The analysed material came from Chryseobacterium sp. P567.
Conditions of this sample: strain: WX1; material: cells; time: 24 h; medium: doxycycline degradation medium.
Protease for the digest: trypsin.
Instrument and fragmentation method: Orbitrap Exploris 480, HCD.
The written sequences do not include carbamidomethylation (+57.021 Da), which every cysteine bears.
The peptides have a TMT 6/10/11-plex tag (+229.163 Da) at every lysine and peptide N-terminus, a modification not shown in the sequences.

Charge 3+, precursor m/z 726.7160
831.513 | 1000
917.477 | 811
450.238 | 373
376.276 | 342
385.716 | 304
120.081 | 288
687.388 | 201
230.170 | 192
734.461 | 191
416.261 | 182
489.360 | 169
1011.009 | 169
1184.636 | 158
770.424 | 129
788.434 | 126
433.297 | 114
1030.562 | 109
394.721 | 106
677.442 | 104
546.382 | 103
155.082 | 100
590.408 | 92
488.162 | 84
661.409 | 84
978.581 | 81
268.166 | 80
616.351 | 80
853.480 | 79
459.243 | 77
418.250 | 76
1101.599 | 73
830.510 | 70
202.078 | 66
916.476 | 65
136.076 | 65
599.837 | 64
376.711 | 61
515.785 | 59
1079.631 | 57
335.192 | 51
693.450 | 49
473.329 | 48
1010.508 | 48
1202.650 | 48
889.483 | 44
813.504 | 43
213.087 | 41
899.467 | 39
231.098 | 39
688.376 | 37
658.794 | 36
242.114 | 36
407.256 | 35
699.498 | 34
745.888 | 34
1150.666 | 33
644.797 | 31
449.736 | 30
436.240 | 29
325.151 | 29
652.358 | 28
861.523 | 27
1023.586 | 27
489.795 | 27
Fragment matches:
376.276  y1 +K
489.360  y2 +I
699.498  y4 +PL
599.837  y8^2
745.888  y10^2 +YE
917.477  y13^2 +TIE
688.376  b4
418.250  a2
136.076  immonium Y
230.170  whole tag
Possible sequences:
* DTIEYEGQEYPLIK + a sodium ion in place of a proton (+21.982 Da) (site open) [unlikely, 30%]
Precursor neutral mass: 2177.126 Da